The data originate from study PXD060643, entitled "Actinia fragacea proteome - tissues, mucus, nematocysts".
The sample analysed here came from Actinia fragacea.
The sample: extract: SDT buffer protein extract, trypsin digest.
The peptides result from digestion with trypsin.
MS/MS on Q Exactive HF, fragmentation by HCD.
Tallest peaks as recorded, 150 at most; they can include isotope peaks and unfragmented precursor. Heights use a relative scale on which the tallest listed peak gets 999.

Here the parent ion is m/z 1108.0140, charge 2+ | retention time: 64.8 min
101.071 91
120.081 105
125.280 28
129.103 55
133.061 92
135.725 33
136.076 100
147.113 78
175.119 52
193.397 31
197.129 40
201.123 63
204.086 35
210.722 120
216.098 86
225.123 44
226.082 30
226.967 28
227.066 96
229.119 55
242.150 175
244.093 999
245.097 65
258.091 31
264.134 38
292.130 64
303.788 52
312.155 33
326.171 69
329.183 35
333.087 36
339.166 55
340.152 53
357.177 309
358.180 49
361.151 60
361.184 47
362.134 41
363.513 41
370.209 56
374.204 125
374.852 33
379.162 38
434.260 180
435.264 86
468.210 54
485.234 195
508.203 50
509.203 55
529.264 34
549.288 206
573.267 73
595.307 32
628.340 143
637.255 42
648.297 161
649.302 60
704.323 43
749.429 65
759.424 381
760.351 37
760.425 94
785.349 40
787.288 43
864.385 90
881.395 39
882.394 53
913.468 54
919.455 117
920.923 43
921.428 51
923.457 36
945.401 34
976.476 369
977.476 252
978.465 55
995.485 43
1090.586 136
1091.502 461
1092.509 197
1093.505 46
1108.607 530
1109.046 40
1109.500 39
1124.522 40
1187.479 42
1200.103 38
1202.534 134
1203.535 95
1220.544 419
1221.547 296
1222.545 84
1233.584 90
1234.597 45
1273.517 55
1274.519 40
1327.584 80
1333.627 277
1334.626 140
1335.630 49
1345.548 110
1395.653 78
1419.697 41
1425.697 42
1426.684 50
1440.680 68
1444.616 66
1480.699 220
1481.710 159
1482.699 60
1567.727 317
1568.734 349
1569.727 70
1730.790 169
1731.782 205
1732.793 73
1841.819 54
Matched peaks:
- y1, 147.113
- y4, 434.260
- y5, 549.288
- y7, 759.424
- y8, 919.455
- y9, 976.476
- y10, 1091.502
- y11, 1220.544
- y12, 1333.627
- y13, 1480.699
- y14, 1567.727
- y15, 1730.790
- b2, 244.093
- b3, 357.177
- b4, 485.234
- b5, 648.297
- b7, 882.394
- b8, 995.485
- b9, 1124.522
- y1-H2O, 129.103
- y11-H2O, 1202.534
- y16-NH3, 1841.819
- y16-H2O++, 920.923
- b2-H2O, 226.082
- b2-NH3, 227.066
- b3-H2O, 339.166
- b3-NH3, 340.152
- b4-NH3, 468.210
- b7-H2O, 864.385
- b8-NH3, 978.465
- a2, 216.098
- a3, 329.183
- internal-TV, 201.123
- internal-LD, 229.119
- internal-QL, 242.150
- internal-C[Carbamidomethyl]P, 258.091
- internal-QY-CO, 264.134
- internal-QY, 292.130
- internal-PLD, 326.171
- internal-N[Deamidated]GC[Carbamidomethyl], 333.087
- internal-QYS-H2O, 361.151
- internal-QLQ, 370.209
- internal-QYS, 379.162
- Q immonium, 101.071
- F immonium, 120.081
- Y immonium, 136.076
- b2 iso1, 245.097
- b3 iso1, 358.180
- y4 iso1, 435.264
- b5 iso1, 649.302
- y7 iso1, 760.425
- y16-H2O++ iso1, 921.428
- y9 iso1, 977.476
- y10 iso1, 1092.509
- y10 iso2, 1093.505
- y11-H2O iso1, 1203.535
- y11 iso1, 1221.547
- y11 iso2, 1222.545
- y12 iso1, 1334.626
- y12 iso2, 1335.630
- y13 iso1, 1481.710
- y14 iso1, 1568.734
- y14 iso2, 1569.727
- y15 iso1, 1731.782
- y15 iso2, 1732.793
Shortlist:
  DQLQYSFIEN[Deamidated]GC[Carbamidomethyl]PLDSTVK, 99%
Formula: C96H147N23O35S | Calculated monoisotopic mass: 2214.0151 Da | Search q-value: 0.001 | Observed mass: 2214.013 Da | Stretches of unproven order: D1-Q2, P13-L14, S16-V18